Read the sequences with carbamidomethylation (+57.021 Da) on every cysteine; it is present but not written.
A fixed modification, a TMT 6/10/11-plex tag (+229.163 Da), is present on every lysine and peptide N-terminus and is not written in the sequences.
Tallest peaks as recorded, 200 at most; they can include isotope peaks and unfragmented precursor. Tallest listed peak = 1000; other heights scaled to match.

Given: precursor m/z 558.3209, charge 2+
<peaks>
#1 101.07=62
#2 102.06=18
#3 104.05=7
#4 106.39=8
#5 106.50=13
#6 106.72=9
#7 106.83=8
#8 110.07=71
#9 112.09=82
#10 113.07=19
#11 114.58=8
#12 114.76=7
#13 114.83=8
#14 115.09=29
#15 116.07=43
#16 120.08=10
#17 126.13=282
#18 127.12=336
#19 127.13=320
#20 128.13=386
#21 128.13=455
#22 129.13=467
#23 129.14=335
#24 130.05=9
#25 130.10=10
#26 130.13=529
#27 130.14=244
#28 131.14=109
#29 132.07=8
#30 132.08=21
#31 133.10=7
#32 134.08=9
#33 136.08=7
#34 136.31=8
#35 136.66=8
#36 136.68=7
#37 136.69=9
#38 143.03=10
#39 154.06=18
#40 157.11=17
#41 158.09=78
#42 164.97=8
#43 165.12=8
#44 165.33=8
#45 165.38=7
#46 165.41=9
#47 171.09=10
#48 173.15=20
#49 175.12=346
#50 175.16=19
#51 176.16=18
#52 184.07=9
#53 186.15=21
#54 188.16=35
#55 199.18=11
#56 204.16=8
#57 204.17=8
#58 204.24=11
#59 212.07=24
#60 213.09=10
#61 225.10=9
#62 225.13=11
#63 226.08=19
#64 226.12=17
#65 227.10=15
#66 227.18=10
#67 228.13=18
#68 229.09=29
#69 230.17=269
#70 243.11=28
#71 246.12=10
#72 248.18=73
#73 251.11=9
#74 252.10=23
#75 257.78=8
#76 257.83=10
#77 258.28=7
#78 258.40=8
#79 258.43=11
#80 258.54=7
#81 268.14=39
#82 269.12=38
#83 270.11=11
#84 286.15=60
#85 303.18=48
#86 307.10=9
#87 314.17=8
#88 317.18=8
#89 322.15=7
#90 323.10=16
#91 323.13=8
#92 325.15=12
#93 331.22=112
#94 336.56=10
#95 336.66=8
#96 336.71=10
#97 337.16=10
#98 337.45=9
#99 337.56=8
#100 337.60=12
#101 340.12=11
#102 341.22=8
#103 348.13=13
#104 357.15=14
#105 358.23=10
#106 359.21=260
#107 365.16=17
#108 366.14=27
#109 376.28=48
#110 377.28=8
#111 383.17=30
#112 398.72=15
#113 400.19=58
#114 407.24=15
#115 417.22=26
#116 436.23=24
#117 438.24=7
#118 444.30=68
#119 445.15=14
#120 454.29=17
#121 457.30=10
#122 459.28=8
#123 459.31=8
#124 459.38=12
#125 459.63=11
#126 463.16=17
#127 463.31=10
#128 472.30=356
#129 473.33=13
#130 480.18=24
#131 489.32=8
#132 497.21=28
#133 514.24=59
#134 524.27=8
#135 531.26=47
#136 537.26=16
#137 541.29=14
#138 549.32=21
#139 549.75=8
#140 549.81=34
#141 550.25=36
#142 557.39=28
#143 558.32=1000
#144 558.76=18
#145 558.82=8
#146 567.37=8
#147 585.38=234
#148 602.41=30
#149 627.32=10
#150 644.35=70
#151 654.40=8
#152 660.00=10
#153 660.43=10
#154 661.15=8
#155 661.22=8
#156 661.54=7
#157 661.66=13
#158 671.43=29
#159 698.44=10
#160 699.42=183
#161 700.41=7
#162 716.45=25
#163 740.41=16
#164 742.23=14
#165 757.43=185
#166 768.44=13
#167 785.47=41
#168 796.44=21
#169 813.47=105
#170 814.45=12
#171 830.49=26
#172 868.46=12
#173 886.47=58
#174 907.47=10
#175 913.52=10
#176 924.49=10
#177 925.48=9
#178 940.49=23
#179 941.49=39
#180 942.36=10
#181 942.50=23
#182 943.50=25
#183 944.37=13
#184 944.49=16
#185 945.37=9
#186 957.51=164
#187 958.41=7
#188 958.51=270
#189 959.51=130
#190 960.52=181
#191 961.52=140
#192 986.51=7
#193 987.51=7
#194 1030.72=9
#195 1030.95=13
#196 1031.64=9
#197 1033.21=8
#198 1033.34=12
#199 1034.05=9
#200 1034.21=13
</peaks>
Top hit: ELLNNQR 0.99
Chemical formula: C44[13C]4H83N14[15N]O15 | Precursor mass error: -2.3 ppm | Matched intensity: 71% | Backbone bonds with an ion: 6 of 6 | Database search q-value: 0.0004 | Order not shown by the fragments: none
Annotation: 558.32 (precursor^2), 130.13 (tag reporter), 129.13 (tag reporter), 128.13 (tag reporter), 128.13 (tag reporter), 472.30 (b2), 175.12 (y1), 127.12 (tag reporter), 129.14 (tag reporter), 127.13 (tag reporter), 126.13 (tag reporter), 230.17 (cleaved tag), 359.21 (b1), 130.14 (tag reporter), 585.38 (b3), 757.43 (y6), 699.42 (b4), 331.22 (a1), 131.14 (tag reporter), 813.47 (b5), 112.09 (R-NH3 immonium), 158.09 (y1-NH3), 644.35 (y5), 444.30 (a2), 101.07 (Q immonium), 286.15 (y2-NH3), 514.24 (y4-NH3), 400.19 (y3-NH3), 303.18 (y2), 531.26 (y4), 785.47 (a5), 549.81 (precursor-NH3^2), 229.09 (int. NN), 671.43 (a4), 243.11 (int. NQ), 417.22 (y3), 549.32 (precursor-H2O^2), 796.44 (b5-NH3), 228.13 (int. LN), 102.06 (E immonium), 454.29 (b2-H2O), 157.11 (y1-H2O), 740.41 (y6-NH3), 357.15 (int. NNQ), 199.18 (int. LL-CO), 227.18 (int. LL), 924.49 (b6-NH3), 627.32 (y5-NH3), 558.82 (precursor^2+i), 341.22 (int. LLN), 567.37 (b3-H2O)

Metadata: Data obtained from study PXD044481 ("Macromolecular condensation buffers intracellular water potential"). Derived from Mus musculus. Recorded for this sample: material: primary lung fibroblasts; tmt channels: control, hypoosmotic, hyperosmotic, low temperature, high temperature (duplicates) mixed in one run. Digestion of the proteins employed trypsin. Run on Q Exactive, fragmented with HCD.